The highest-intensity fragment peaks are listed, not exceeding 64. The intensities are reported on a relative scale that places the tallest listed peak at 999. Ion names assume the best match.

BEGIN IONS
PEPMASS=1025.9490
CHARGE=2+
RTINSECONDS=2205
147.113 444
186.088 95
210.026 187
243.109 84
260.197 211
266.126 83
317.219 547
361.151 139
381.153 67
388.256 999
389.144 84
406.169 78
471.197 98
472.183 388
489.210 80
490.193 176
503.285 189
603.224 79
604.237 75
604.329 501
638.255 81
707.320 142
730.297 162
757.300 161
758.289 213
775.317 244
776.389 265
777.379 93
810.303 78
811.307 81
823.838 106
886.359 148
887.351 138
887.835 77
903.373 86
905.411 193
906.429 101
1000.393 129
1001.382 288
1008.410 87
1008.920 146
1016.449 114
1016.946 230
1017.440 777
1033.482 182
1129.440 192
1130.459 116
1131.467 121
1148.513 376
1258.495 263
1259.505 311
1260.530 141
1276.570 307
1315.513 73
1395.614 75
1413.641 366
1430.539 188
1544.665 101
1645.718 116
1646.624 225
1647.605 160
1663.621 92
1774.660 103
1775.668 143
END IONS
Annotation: 147.113 [y1], 186.088 [b2], 243.109 [b3], 260.197 [y2], 266.126 [internal HQ], 317.219 [y3], 381.153 [internal HQD], 388.256 [y4], 389.144 [b4-NH3], 406.169 [b4], 489.210 [b5-H2O], 490.193 [b5-NH3], 503.285 [y5], 604.329 [y6], 638.255 [b6], 707.320 [y13^2], 757.300 [b7-H2O], 758.289 [b7-NH3], 775.317 [b7], 776.389 [y8], 886.359 [b8-NH3], 887.351 [b17-H2O^2], 887.835 [b17-NH3^2], 903.373 [b8], 905.411 [y9], 1000.393 [b9-H2O], 1001.382 [b9-NH3], 1016.449 [y10-NH3], 1016.946 [p-H2O^2], 1017.440 [p-NH3^2], 1033.482 [y10], 1129.440 [b10-NH3], 1131.467 [y11-NH3], 1148.513 [y11], 1258.495 [b11-NH3], 1259.505 [b11-NH3 isotope], 1276.570 [y12], 1315.513 [b12-NH3], 1395.614 [y13-H2O], 1413.641 [y13], 1430.539 [b13-NH3], 1544.665 [y14], 1645.718 [y15], 1646.624 [b15-NH3], 1663.621 [b15], 1774.660 [b17-NH3], 1775.668 [b17-NH3 isotope]
Proposed peptide: QGGYTMHQDQEGDTDAGLK
Match probability: 99%
Chemical formula: C83H127N25O34S | Monoisotopic mass: 2049.8698 Da | Mass error: +6.7 ppm | Matched intensity: 82% | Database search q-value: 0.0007 | Protein match: Microtubule-associated protein tau (MAPT, P10636) | Location: 26-44 | Measured neutral mass: 2049.883 Da

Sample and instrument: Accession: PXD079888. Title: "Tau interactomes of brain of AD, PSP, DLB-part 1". The sample material stems from Homo sapiens. Conditions of this sample: material: postmortem brain; clinical group: dementia with Lewy bodies; treatment: pull-down with T18 anti-misfolded tau antibody. Proteins were proteolysed with trypsin. The mass spectrometer used was Q Exactive, with HCD as the fragmentation method.